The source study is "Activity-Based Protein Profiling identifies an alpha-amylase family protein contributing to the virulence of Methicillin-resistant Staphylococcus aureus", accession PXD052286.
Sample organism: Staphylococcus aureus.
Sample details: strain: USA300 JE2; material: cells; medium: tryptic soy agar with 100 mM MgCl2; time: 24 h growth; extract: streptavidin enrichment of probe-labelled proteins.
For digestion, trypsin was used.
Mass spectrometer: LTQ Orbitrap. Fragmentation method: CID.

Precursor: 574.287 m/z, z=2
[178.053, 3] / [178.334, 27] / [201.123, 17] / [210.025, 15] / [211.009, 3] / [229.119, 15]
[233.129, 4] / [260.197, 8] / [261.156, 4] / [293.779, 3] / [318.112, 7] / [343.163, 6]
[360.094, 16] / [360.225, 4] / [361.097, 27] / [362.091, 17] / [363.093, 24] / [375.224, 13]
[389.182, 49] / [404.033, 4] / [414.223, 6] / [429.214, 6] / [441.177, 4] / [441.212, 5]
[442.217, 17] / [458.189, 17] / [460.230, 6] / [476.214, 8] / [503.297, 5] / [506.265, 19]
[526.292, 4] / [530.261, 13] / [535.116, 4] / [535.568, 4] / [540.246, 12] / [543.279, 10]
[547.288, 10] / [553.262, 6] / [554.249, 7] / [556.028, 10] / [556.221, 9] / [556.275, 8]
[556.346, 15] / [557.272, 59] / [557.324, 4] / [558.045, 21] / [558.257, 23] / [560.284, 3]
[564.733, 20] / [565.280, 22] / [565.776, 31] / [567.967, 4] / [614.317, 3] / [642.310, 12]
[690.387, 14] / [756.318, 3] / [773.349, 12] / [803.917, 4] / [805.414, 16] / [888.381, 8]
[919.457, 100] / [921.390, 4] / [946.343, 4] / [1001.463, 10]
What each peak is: 260.197 = y2 +LK | 375.224 = y3 +D | 506.265 = y4 +M | 690.387 = y6 +IA | 805.414 = y7 +D | 919.457 = y8 +N | 460.230 = y8 2+ | 229.119 = b2 +DI | 343.163 = b3 +N | 458.189 = b4 +D | 642.310 = b6 +IA | 773.349 = b7 +M | 888.381 = b8 +D | 1001.463 = b9 +L | 553.262 = b5-H2O | 554.249 = b5-NH3 | 756.318 = b7-NH3 | 201.123 = a2 | 614.317 = a6 | 565.280 = prec-H2O 2+ | 565.776 = prec-NH3 2+ | 318.112 = internal AMD
First choice: DINDIAMDLK
Estimated confidence: 99%
Mods: none
Chemical formula: C48H82N12O18S
Monoisotopic mass: 1146.5591 Da
Taxon: Staphylococcus aureus
Order taken from the database: D1-I2, I5-A6